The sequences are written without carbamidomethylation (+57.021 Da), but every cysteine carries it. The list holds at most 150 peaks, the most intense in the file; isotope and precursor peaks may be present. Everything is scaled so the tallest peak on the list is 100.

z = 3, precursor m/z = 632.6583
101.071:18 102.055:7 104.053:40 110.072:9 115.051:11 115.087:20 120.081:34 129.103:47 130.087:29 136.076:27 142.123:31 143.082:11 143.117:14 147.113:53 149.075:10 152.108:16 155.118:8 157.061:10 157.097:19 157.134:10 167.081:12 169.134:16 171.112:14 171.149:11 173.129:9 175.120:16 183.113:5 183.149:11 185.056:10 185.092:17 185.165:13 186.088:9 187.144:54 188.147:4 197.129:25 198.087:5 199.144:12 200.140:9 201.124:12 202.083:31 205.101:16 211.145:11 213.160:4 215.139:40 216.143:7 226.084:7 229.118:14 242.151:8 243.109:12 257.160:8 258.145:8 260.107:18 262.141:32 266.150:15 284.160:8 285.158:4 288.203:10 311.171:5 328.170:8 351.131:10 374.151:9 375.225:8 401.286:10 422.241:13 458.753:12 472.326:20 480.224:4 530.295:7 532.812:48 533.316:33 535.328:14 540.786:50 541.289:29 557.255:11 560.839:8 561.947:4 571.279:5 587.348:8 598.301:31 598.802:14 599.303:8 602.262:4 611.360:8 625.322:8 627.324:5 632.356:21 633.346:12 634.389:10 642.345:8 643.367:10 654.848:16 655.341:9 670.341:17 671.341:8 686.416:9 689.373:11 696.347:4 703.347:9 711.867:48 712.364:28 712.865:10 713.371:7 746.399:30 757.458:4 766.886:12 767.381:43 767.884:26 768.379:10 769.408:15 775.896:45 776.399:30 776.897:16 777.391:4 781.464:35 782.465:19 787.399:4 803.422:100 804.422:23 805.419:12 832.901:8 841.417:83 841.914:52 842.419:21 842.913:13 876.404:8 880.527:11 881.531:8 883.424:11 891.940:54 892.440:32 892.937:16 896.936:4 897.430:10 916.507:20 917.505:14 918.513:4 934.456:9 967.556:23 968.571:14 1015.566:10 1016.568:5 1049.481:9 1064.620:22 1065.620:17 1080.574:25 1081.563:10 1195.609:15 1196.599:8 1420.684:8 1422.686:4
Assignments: y1 147.11, y2 262.14, y3 375.23, y5 625.32, y9 1080.57, y9²⁺ 540.79, y10 1195.61, y10²⁺ 598.30, y11²⁺ 654.85, y12²⁺ 711.87, y13²⁺ 775.90, y14²⁺ 841.42, y15²⁺ 891.94, b2 215.14, y1-H2O 129.10, y1-NH3 130.09, y12-NH3²⁺ 703.35, y13-H2O²⁺ 766.89, y13-NH3²⁺ 767.38, y14-NH3²⁺ 832.90, y15-NH3²⁺ 883.42, b2-H2O 197.13, b3-H2O 328.17, b11-H2O²⁺ 627.32, a2 187.14, int LN[+0.9840]-CO 201.12, int LN[+0.9840] 229.12, int QN 243.11, int MQ 260.11, int MQN 374.15, Imm-Q 101.07, Imm-M 104.05, Imm-Y 136.08, a2 13C 188.15, b2 13C 216.14, y9²⁺ 13C 541.29, y10²⁺ 13C 598.80, y10²⁺ 13C2 599.30, y12²⁺ 13C 712.36, y12²⁺ 13C2 712.87, y12²⁺ 13C3 713.37, y13-NH3²⁺ 13C 767.88, y13-NH3²⁺ 13C2 768.38, y13²⁺ 13C 776.40, y13²⁺ 13C2 776.90, y14²⁺ 13C 841.91, y14²⁺ 13C2 842.42, y14²⁺ 13C3 842.91, y15²⁺ 13C 892.44, y15²⁺ 13C2 892.94
Proposed sequence: LTMQNLN[+0.9840]DRLASYLDK (toss-up, 50%) / ITMQNLN[+0.9840]DRLASYLDK (toss-up, 50%)
The I/L forms fit the peaks equally well.

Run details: The sample was sourced from Homo sapiens. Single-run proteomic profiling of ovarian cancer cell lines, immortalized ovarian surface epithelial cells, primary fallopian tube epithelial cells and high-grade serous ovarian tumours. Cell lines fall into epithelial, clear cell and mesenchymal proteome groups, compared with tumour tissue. Sample conditions: material: cell line; strain: OVISE. Cleaved with trypsin. MS2 fragmentation method: HCD.